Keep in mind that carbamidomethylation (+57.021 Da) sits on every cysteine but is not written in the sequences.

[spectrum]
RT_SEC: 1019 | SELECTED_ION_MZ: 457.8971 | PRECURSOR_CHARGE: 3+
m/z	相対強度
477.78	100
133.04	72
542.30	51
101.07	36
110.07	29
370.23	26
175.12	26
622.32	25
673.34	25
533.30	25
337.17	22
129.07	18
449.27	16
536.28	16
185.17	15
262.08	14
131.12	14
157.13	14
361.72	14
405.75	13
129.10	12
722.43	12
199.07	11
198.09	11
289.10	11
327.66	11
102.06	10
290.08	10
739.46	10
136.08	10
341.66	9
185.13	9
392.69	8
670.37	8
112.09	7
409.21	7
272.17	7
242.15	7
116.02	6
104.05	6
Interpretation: GACEGSAPTIRPR
Estimated confidence: very strong, 99%
PTMs: only the fixed ones | Formula: C55H94N20O19S | Mass error: -2.2 ppm | Bonds covered: 8 of 12 | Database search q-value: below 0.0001 | From protein: Fervidolysin, Serine peptidase, MEROPS family S08A (Pden_0950, A1B0L7) | Position in protein: 53-65 | Observed mass: 1370.669 Da | Residues the ladder does not order: G1-A2, P8-R11
Annotated peaks:
m/z 101.07: a2
m/z 102.06: imm(E)
m/z 112.09: imm(R-NH3)
m/z 129.07: b2
m/z 133.04: imm(C(cam))
m/z 175.12: y1
m/z 262.08: int(CE-CO)
m/z 272.17: y2
m/z 289.10: b3
m/z 290.08: int(CE)
m/z 361.72: y6-NH3++
m/z 370.23: y6++
m/z 405.75: y7++
m/z 449.27: y8++
m/z 477.78: y9++
m/z 533.30: y10-H2O++
m/z 542.30: y10++
m/z 622.32: y11++
m/z 722.43: y6-NH3
m/z 739.46: y6

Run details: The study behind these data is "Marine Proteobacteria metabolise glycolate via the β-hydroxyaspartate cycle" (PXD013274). organism=Paracoccus denitrificans PD1222. Recorded for this sample: strain: PD1222; material: cells; time: mid-exponential phase; extract: SDS lysate, tryptic peptides (SP3). Proteins were subjected to digestion with trypsin. Data acquired on Q Exactive.